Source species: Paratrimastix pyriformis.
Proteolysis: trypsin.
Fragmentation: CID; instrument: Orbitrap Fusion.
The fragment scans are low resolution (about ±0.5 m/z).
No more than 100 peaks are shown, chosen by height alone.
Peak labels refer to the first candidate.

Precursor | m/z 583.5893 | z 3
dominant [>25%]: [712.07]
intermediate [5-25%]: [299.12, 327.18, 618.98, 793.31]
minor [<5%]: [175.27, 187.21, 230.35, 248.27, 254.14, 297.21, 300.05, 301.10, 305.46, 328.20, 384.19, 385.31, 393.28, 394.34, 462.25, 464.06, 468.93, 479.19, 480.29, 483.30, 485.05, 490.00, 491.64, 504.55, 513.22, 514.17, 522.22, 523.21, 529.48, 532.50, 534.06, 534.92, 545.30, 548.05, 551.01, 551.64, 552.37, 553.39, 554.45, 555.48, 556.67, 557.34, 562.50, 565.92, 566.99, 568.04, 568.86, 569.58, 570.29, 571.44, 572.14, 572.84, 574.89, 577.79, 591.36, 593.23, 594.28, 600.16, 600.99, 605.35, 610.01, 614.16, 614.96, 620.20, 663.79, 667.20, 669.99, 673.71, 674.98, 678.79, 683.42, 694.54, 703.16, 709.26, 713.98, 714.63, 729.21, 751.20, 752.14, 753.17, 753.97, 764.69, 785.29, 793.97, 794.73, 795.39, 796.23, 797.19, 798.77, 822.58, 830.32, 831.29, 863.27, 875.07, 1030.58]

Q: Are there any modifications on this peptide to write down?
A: No, there is none to report.

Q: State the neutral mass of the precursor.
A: 1747.746 Da, i.e. (m/z − 1.00728) × 3.

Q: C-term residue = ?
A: R, arginine.

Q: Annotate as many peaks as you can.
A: a2 = 299.12; b2 = 327.18; y9²⁺ = 554.45; y10²⁺ = 618.98; y11²⁺ = 683.42; y12²⁺ = 712.07; y13²⁺ = 793.31

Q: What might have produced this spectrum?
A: YYGEEERNDAEFAR (prob. 99%)

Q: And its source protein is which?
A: Phosphoglycerate kinase (PGK, A0SNX2), residues 119 to 132.

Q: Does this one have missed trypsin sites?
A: 1 found, after R7.

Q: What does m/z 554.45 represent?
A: The annotation at m/z 554.45 is y9²⁺, which stands for the last 9 residues (ERNDAEFAR), charge 2+.